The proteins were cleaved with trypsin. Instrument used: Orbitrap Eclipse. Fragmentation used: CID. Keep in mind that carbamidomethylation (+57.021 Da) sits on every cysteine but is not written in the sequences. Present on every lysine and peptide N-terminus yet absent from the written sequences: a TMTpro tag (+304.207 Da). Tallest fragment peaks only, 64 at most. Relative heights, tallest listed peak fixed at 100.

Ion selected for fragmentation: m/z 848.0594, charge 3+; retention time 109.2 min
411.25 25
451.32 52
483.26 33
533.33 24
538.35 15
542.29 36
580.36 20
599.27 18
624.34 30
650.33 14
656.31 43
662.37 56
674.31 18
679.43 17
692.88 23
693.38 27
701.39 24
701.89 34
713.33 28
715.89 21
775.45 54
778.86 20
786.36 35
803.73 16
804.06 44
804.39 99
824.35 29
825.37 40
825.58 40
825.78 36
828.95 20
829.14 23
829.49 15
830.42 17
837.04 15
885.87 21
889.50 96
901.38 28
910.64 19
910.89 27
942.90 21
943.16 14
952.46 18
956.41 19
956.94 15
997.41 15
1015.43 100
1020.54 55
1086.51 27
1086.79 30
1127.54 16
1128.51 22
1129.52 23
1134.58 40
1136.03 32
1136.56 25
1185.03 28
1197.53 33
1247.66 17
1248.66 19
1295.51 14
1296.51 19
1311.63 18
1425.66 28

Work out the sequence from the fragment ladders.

The 3+ precursor at m/z 848.0594 corresponds to a neutral mass of 2541.156 Da.

y series, read from the C-terminus, beginning at water plus a proton (19.018):
y? 411.25: +392.23 = a gap of unknown composition
y? 542.29: +131.04 = M
y? 786.36: +244.07 = possibly D + E, or M(+15.99) + P (order not shown)
y? 901.38: +115.02 = D
y? 1015.43: +114.05 = N
y? 1128.51: +113.08 = L/I
y? 1295.51: +167.00 = S(+79.97)
Taking the last y ion from MH+ leaves 1246.65 = a gap of unknown composition

b ions, from the N-terminus, starting at a proton (1.007):
b2 533.33: +532.32 = possibly D + L/I, or E + V, after taking off the terminal +304.21 (order not shown)
b3 662.37: +129.04 = E
b4 775.45: +113.08 = L/I
b5 889.50: +114.05 = N
b6 1020.54: +131.04 = M
b7 1134.58: +114.04 = N
b8 1247.66: +113.08 = L/I

Result: <gap 532.32>ELNMNLS[Phospho]LND<gap 244.07>M<gap 392.23>, incomplete where a mass is shown. Each L may be isoleucine.

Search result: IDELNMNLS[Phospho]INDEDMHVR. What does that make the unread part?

The gap of 532.32 is [TMTpro]-ID, calculated 532.318.
The gap of 244.07 is ED, calculated 244.070.
The gap of 392.23 is HVR, calculated 392.228.
Calculated mass 2541.157 Da; observed 2541.156 Da.

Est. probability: 99%
Fragment assignments: y3 = 411.25, y4 = 542.29, y6 = 786.36, y7 = 901.38, y8 = 1015.43, y9 = 1128.51, y10 = 1295.51, b2 = 533.33, b3 = 662.37, b4 = 775.45, b5 = 889.50, b6 = 1020.54, b7 = 1134.58, b8 = 1247.66, y8-H2O = 997.41, y10-H3PO4 = 1197.53, y10-H3PO4++ = 599.27, y9 iso1 = 1129.52, b8 iso1 = 1248.66, y10 iso1 = 1296.51